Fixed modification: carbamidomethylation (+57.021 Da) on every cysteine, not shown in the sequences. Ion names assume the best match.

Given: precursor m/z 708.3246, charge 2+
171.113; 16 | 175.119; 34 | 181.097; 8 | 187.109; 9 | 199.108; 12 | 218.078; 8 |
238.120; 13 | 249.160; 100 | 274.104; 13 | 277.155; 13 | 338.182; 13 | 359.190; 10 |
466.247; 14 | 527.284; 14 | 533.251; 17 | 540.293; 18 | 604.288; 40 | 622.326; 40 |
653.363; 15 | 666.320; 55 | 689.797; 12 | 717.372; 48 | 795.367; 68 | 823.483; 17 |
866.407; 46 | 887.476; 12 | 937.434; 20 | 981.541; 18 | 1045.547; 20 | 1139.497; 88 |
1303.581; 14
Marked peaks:
y1 +R: 175.119
y2 +Y: 338.182
y3 +Q: 466.247
y5 +AE: 666.320
y6 +E: 795.367
y7 +A: 866.407
y8 +A: 937.434
y10 +SD: 1139.497
b2 +LY: 277.155
a2: 249.160
internal SDA: 274.104
Ranking:
1. LYSDAAEAEQYR: near certain
Mods: none | Formula: C61H90N16O23 | Mass error: -1.3 ppm | Explained intensity: 56% | Bonds covered: 8 of 11 | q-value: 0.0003 | Protein: Uncharacterized protein (THAPSDRAFT_4168, B8C144) | Measured neutral mass: 1414.635 Da | Order taken from the database: L1-Y2, S3-D4, A8-E9

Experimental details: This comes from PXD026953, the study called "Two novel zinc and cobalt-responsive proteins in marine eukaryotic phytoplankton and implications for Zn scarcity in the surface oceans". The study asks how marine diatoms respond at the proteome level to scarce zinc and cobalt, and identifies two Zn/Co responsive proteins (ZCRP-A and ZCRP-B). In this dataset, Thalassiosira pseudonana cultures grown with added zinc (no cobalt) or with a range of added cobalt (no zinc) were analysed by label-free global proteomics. The sample: organism: Thalassiosira pseudonana; strain: CCMP1335; material: whole cells; treatment: cobalt added (no zinc); time: log phase; medium: EDTA-buffered trace metal seawater medium. Protein cleavage by trypsin. The mass spectrometer was Q Exactive.